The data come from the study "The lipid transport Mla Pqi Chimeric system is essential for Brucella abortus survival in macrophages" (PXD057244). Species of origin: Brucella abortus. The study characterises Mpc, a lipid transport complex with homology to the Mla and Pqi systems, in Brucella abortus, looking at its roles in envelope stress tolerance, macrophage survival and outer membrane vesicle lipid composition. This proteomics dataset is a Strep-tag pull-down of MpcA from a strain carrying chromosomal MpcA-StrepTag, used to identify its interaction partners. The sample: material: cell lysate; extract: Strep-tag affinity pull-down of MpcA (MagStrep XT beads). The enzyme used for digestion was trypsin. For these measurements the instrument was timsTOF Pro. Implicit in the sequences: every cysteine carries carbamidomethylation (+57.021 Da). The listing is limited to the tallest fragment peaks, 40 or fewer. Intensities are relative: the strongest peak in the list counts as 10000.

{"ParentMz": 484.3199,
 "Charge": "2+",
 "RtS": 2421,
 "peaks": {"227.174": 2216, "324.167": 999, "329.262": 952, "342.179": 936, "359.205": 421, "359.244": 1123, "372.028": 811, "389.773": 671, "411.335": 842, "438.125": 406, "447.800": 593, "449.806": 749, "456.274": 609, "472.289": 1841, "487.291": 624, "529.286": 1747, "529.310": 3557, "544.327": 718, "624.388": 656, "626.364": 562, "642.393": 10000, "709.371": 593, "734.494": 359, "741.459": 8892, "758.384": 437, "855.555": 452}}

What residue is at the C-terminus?
Arginine (R).

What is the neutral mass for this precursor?
Computed: 966.625 Da. Method: (m/z − 1.00728) × 2.

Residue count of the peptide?
Number of residues: 9.

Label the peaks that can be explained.
b2 (227.174), y3-NH3 (342.179), y3 (359.205), y4 (472.289), y5 (529.310), y6-H2O (624.388), y6 (642.393), y7 (741.459)

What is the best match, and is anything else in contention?
- LLVLGLPSR	99%